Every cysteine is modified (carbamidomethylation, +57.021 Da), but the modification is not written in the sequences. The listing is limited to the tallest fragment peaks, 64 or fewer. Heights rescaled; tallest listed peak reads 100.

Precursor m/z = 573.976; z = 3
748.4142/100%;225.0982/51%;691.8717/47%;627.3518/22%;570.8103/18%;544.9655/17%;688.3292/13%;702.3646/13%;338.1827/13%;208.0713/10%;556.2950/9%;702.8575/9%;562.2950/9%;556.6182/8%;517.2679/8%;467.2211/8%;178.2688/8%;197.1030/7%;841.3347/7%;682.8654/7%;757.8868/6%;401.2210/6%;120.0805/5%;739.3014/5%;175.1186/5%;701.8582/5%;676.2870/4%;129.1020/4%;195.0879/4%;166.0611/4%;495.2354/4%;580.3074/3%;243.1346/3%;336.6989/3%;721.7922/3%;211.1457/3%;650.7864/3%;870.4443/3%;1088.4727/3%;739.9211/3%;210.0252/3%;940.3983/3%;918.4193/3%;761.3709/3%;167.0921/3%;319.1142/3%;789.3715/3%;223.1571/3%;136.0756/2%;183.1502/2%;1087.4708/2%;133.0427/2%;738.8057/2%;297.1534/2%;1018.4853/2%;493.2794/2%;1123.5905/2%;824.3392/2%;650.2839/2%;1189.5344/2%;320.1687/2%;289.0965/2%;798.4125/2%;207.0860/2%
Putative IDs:
1) SHLELPLEENLNRR [99%]
PTMs: none; Bond coverage: 8 of 13; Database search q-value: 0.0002; From protein: Coiled-coil domain-containing protein 124 (Ccdc124, Q9D8X2); Residues: 117-130; Organism: Mus musculus; Measured neutral mass: 1718.906 Da; Order taken from the database: P6-E8, N10-R13
Peak labels: {"175.1186": "y1+", "183.1502": "int(LP-CO)", "197.1030": "a2+", "207.0860": "b2-H2O+", "211.1457": "int(LP)", "225.0982": "b2+", "243.1346": "int(LE)", "320.1687": "b3-H2O+", "336.6989": "y5++", "338.1827": "b3+", "401.2210": "y6++", "467.2211": "b4+", "493.2794": "int(HLEL)", "544.9655": "y13+++", "562.2950": "b5-H2O+", "570.8103": "y9++", "580.3074": "b5+", "627.3518": "y10++", "682.8654": "y11-H2O++", "691.8717": "y11++", "748.4142": "y12++", "1123.5905": "y9-NH3+"}

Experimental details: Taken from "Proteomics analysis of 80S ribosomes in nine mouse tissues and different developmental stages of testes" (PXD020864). The sample analysed here came from Mus musculus. Sample conditions: material: brain; time: adult; extract: 80S ribosome (monosome) proteins. The protease used was trypsin. For these measurements the instrument was Orbitrap Fusion Lumos and fragmentation was done by HCD.